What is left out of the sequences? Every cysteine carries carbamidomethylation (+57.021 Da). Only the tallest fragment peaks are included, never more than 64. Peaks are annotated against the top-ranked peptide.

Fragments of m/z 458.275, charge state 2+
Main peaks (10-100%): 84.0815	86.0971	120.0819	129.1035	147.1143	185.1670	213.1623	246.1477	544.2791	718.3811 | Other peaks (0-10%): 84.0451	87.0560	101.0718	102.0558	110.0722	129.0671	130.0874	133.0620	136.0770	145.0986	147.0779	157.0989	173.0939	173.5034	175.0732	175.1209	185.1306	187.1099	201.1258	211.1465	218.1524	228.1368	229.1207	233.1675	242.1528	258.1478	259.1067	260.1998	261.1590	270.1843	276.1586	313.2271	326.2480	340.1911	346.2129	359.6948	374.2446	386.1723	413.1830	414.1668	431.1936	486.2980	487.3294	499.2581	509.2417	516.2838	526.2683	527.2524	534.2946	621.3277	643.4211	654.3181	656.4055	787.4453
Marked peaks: 147.1143 -> y1+ +K, 276.1586 -> y2+ +E, 486.2980 -> y4+ +PI, 656.4055 -> y6+ +GL, 787.4453 -> y7+ +M, 129.1035 -> y1-H2O+, 130.0874 -> y1-NH3+, 258.1478 -> y2-H2O+, 340.1911 -> internal-PIE, 84.0451 -> Imm-E-H2O, 84.0815 -> Imm-K-NH3, 86.0971 -> Imm-L/I, 102.0558 -> Imm-E
Best candidate: KMGLPIEK, 0.99
Modified residues: none | Formula: C41H74N10O11S | Matched intensity: 41% | Cleavages seen: 5 of 7 | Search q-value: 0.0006 | Protein: Threonine synthase (THR4, P16120) | Taxon: Saccharomyces cerevisiae | Neutral mass: 914.535 Da | Order not shown by the fragments: G3-L4, P5-I6

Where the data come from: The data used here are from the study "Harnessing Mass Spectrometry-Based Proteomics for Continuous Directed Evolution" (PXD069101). The biological source of the sample is Saccharomyces cerevisiae. Experimental condition: method: nano C18 LC, Orbitrap Fusion DDA, label-free. The enzyme used for digestion was trypsin. Spectra were acquired by HCD fragmentation.